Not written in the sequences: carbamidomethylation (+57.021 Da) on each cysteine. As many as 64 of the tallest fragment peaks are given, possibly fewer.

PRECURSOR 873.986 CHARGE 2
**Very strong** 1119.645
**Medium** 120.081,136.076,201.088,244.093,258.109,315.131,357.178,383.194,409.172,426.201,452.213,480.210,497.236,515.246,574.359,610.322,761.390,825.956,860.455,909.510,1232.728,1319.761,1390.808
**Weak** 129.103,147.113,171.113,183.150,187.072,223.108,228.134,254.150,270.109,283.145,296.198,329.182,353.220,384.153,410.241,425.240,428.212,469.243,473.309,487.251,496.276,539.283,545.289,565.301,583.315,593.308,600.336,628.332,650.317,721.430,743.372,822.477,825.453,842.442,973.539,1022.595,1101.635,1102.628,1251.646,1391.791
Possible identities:
1. IGGEASLPISTFTNVLK [secure]
Matched intensity: 66%; Bonds covered: 13 of 16; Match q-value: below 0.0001; Source protein: Coatomer subunit gamma (FUG_LOCUS251764, A0A2H3GTB5); Position in protein: 753-769; Precursor neutral mass: 1745.957 Da
Fragment ions:
immonium F 120.081
y1-H2O+ 129.103
y1+ 147.113
b2+ 171.113
int(GE) 187.072
int(EA) 201.088
b3+ 228.134
int(GGE) 244.093
int(GEA) 258.109
int(GGEA) 315.131
a4+ 329.182
b4+ 357.178
b5+ 428.212
y4+ 473.309
a6+ 487.251
b6-H2O+ 497.236
b6+ 515.246
y5+ 574.359
a7+ 600.336
b7-H2O+ 610.322
b7+ 628.332
y6+ 721.430
y7+ 822.477
y8+ 909.510
y9+ 1022.595
y10-H2O+ 1101.635
y10-NH3+ 1102.628
y10+ 1119.645
y11+ 1232.728
y12+ 1319.761
y13+ 1390.808

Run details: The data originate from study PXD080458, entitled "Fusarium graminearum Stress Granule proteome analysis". Organism: Fusarium graminearum. The sample: extract: stress granule-enriched fraction. Cleaved with trypsin. Instrument = Q Exactive.